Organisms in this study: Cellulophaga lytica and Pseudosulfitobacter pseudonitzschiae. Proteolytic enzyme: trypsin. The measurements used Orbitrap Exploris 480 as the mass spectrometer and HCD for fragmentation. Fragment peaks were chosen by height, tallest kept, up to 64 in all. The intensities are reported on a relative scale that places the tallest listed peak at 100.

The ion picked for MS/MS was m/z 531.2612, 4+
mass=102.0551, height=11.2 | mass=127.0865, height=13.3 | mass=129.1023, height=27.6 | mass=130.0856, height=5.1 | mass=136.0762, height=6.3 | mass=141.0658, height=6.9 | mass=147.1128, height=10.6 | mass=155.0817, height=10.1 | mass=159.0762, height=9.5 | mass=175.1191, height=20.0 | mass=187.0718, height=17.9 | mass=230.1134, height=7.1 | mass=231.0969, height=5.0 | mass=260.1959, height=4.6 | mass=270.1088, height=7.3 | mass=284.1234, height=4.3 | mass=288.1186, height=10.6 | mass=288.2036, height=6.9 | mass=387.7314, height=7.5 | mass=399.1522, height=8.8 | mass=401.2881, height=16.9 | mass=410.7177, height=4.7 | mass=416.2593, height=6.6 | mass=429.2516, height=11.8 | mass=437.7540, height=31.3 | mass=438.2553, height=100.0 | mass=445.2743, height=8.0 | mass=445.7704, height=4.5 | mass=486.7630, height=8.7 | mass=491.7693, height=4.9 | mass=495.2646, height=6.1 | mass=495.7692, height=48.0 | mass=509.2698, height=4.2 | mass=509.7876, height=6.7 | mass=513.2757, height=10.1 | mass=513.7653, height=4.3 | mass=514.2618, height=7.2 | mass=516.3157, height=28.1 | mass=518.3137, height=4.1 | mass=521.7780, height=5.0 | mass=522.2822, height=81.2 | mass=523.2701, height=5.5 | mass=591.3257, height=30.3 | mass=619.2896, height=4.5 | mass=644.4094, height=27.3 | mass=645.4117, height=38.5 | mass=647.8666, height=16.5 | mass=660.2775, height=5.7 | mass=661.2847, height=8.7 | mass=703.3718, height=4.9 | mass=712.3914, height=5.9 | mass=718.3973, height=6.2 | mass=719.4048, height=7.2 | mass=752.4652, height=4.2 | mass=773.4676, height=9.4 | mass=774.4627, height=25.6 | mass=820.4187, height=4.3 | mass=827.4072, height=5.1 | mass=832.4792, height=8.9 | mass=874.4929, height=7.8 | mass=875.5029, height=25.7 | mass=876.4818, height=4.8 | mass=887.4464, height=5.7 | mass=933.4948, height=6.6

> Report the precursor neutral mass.
From (m/z − 1.00728) × 4 we get 2121.016 Da.

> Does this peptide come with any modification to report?
None.

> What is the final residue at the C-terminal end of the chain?
It is lysine (K).

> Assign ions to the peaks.
147.1128 -> y1 +K | 752.4652 -> y7 | 445.2743 -> y8^2+ +H | 509.7876 -> y9^2+ +E | 591.3257 -> y10^2+ +Y | 647.8666 -> y11^2+ +L | 712.3914 -> y12^2+ +E | 827.4072 -> y14^2+ +DD | 155.0817 -> b2 +GP | 284.1234 -> b3 +E | 129.1023 -> y1-H2O | 130.0856 -> y1-NH3 | 703.3718 -> y12-H2O^2+ | 127.0865 -> a2 | 102.0551 -> imm. E | 136.0762 -> imm. Y

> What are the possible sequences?
GPEANDDELYEHHKVVAAK
Match confidence: almost certain

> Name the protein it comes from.
Pseudouridine synthase (Celly_0563, F0RAK5, Cellulophaga lytica), residues 6 to 24.

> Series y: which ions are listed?
y1, y7, y8, y9, y10, y11, y12 and y14.